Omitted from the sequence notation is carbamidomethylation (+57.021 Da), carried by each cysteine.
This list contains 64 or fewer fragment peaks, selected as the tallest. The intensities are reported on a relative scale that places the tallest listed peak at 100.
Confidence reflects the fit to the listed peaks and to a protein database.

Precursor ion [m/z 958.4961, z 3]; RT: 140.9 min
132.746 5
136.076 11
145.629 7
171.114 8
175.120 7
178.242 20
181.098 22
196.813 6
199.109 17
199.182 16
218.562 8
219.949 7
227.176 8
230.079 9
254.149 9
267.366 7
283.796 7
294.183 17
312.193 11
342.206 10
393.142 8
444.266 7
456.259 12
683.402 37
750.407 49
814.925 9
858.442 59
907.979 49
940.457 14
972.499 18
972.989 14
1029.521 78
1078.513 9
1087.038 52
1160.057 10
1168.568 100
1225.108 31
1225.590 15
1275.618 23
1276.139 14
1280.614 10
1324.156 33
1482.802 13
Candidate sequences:
* LLPTIYDNEVSEPVGSLFTDARPSPR, probability 99%
Modified residues: none
Calculated mass: 2872.4607 Da
Intensity explained: 82%
Backbone bonds with an ion: 14 of 25
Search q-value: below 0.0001
Protein match: peroxidase (skpo-3, H2KZ53)
Position in protein: 490-515
Labelled peaks: 136.076 is Y immonium; 171.114 is internal PT-CO; 175.120 is y(1); 181.098 is internal PT-H2O; 199.109 is internal PT; 199.182 is a(2); 227.176 is b(2); 230.079 is internal DN; 254.149 is internal PVG; 294.183 is internal LPT-H2O; 312.193 is internal LPT; 342.206 is y(6)(2+); 393.142 is internal YDN; 456.259 is y(4); 683.402 is y(6); 750.407 is y(14)(2+); 814.925 is y(15)(2+); 858.442 is y(16)(2+); 907.979 is y(17)(2+); 972.499 is y(18)(2+); 1029.521 is y(19)(2+); 1078.513 is y(20)-NH3(2+); 1087.038 is y(20)(2+); 1160.057 is y(21)-NH3(2+); 1168.568 is y(21)(2+); 1225.108 is y(22)(2+); 1275.618 is y(23)(2+); 1324.156 is y(24)(2+)

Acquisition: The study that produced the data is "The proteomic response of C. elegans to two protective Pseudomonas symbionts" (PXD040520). This one is from Caenorhabditis elegans. Experimental condition: material: whole body; genotype: wild type; treatment: Pseudomonas lurida MYb11; time: 12 h post L4 (young adult); medium: peptone-free medium plates. The digesting enzyme was trypsin. Note that the data were acquired on Orbitrap Fusion Lumos with HCD fragmentation.